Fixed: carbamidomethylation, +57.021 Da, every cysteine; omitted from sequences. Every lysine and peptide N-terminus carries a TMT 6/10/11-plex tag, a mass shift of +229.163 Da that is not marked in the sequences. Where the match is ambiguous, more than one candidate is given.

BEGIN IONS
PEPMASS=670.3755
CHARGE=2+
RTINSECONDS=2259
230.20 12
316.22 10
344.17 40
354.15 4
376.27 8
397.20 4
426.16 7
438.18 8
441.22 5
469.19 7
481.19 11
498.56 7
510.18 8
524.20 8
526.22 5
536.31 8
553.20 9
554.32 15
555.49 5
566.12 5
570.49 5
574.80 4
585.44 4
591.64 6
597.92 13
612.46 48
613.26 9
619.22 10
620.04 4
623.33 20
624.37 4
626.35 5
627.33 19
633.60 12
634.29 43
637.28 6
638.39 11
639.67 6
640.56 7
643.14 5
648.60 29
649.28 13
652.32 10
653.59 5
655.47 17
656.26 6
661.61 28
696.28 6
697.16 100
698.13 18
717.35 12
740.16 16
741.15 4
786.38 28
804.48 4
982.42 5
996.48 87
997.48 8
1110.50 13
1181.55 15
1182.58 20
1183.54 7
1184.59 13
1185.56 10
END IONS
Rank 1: NPIYSCK (prob. 99%)
Modified residues: only the fixed ones | Mass error: -0.5 ppm | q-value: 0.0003 | From protein: Cytoplasmic polyadenylation element-binding protein 1 (CPEB1, Q9BZB8) | Residues: 306-312 | Order not shown by the fragments: none
Annotation:
a1: 316.22
b1: 344.17
y1: 376.27
b2: 441.22
b3: 554.32
b3 isotope: 555.49
y3: 623.33
y3 isotope: 624.37
p-H2O++: 661.61
b4: 717.35
y4: 786.38
b5: 804.48
y6: 996.48
y6 isotope: 997.48

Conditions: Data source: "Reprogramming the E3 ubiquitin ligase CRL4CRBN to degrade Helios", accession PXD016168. The material is from Homo sapiens. Experimental condition: run type: fraction series; strain: Jurkat; material: cells; health: T-cell acute lymphoblastic leukemia cell line; time: 4 hours; tmt channels: vehicle (DMSO) x3, ALV1 1 µM, ALV2 1 µM; fraction: 6. The proteins underwent trypsin digestion. Run on Orbitrap Fusion Lumos, fragmented with CID. Fragment m/z values are accurate only to about 0.5.